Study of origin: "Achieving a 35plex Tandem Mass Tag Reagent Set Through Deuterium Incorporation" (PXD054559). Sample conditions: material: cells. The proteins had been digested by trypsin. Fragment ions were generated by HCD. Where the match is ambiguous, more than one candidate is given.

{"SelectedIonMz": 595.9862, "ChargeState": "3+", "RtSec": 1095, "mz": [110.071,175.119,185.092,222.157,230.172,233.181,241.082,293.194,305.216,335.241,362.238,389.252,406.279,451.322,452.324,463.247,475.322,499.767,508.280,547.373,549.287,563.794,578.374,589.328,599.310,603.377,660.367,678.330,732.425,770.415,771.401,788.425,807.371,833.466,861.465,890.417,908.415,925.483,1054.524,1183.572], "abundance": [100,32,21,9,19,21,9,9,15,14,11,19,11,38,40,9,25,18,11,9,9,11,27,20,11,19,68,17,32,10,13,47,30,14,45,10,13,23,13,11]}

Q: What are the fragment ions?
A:
y1 +R	175.119
y3 +LT	389.252
y5 +AE	589.328
y6 +A	660.367
y7 +Q	788.425
y8 +H	925.483
y8^2+	463.247
y9 +E	1054.524
y10 +E	1183.572
b1 +[+304.2071]-G	362.238
b2 +L	475.322
b3 +Q	603.377
b4 +E	732.425
b5 +E	861.465
b6^2+ +H	499.767
b7^2+ +Q	563.794
b8^2+ +A	599.310
y7-H2O	770.415
y7-NH3	771.401
a5	833.466
Imm-H	110.071
tag ion	305.216

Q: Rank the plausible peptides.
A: [+304.2071]-GLQEEHQAAELTR - 99%

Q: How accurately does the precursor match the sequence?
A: With a calculated m/z of 595.9853, the error comes to +1.5 ppm.

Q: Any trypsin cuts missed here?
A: It has none.